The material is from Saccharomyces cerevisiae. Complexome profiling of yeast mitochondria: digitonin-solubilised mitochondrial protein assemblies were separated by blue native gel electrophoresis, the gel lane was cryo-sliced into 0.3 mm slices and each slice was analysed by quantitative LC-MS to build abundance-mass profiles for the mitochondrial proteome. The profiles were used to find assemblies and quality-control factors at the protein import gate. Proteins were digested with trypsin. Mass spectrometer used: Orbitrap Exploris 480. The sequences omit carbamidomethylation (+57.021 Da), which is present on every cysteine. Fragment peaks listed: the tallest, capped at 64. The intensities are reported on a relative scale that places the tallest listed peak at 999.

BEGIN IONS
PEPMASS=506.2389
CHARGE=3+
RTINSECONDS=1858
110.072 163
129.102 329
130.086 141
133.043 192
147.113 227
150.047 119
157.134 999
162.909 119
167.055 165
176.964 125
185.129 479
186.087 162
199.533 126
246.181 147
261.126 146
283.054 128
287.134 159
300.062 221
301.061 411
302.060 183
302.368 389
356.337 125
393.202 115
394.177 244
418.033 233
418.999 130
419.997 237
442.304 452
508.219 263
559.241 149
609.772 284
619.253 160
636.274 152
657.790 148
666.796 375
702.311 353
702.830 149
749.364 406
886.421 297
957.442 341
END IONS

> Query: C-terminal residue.
Lysine [K].

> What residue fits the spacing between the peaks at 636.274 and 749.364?
They sit 113.090 apart, and that matches leucine or isoleucine (L/I) (residue mass 113.084).

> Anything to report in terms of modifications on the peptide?
The answer is no.

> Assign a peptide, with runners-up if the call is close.
LANTCAHLQNCSK
Probability correct: 0.99

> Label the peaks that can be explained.
y1 +K = 147.113 | y3 +CS = 394.177 | y4 +N = 508.219 | y5 +Q = 636.274 | y6 +L = 749.364 | y7 +H = 886.421 | y9(2+) +CA = 559.241 | y10(2+) +T = 609.772 | y11(2+) +N = 666.796 | y12(2+) +A = 702.311 | b2 +LA = 185.129 | y1-H2O = 129.102 | y1-NH3 = 130.086 | y5-NH3 = 619.253 | y11-H2O(2+) = 657.790 | a2 = 157.134 | AN internal = 186.087 | ANT internal = 287.134 | immonium H = 110.072 | immonium C(cam) = 133.043

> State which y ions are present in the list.
y1, y3, y4, y5, y6, y7, y9, y10, y11 and y12.

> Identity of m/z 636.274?
Peak at m/z 636.274, assigned y5: the last 5 residues (QNCSK), charge 1+.

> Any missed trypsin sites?
No missed sites.